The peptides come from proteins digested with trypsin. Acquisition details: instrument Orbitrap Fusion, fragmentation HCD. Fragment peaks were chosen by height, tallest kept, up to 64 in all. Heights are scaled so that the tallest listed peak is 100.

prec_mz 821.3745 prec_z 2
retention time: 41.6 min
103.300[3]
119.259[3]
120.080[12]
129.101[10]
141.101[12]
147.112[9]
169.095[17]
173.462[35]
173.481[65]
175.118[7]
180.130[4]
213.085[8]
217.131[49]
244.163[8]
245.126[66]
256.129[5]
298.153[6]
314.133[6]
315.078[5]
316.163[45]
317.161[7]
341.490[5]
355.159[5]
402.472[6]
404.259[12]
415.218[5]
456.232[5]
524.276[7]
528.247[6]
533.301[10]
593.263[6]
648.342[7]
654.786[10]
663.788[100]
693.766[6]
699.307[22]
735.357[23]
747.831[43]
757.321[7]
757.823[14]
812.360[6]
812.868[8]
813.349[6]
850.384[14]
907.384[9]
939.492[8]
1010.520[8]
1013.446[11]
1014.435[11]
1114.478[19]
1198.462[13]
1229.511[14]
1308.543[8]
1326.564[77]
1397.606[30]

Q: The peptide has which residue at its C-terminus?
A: That is lysine (K).

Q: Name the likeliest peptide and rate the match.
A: FPAPDTYDSDETRK, probability 0.99

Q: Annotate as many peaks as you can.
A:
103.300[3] unassigned
119.259[3] unassigned
120.080[12] immonium F
129.101[10] y(1)-H2O
141.101[12] internal PA-CO
147.112[9] y(1)
169.095[17] internal PA
173.462[35] unassigned
173.481[65] unassigned
175.118[7] unassigned
180.130[4] unassigned
213.085[8] internal PD
217.131[49] a(2)
244.163[8] unassigned
245.126[66] b(2)
256.129[5] unassigned
298.153[6] b(3)-H2O
314.133[6] internal PDT
315.078[5] unassigned
316.163[45] b(3)
317.161[7] unassigned
341.490[5] unassigned
355.159[5] unassigned
402.472[6] unassigned
404.259[12] y(3)
415.218[5] unassigned
456.232[5] unassigned
524.276[7] unassigned
528.247[6] b(5)
533.301[10] y(4)
593.263[6] unassigned
648.342[7] unassigned
654.786[10] y(11)-H2O^2
663.788[100] y(11)^2
693.766[6] unassigned
699.307[22] y(12)^2
735.357[23] y(6)
747.831[43] y(13)^2
757.321[7] unassigned
757.823[14] unassigned
812.360[6] p-H2O^2
812.868[8] p-H2O^2 13C
813.349[6] unassigned
850.384[14] y(7)
907.384[9] b(8)
939.492[8] unassigned
1010.520[8] unassigned
1013.446[11] y(8)
1014.435[11] unassigned
1114.478[19] unassigned
1198.462[13] unassigned
1229.511[14] y(10)
1308.543[8] unassigned
1326.564[77] y(11)
1397.606[30] y(12)

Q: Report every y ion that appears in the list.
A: y1, y3, y4, y6, y7, y8, y10, y11, y12 and y13.

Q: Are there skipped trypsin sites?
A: Yes, 1: after R13.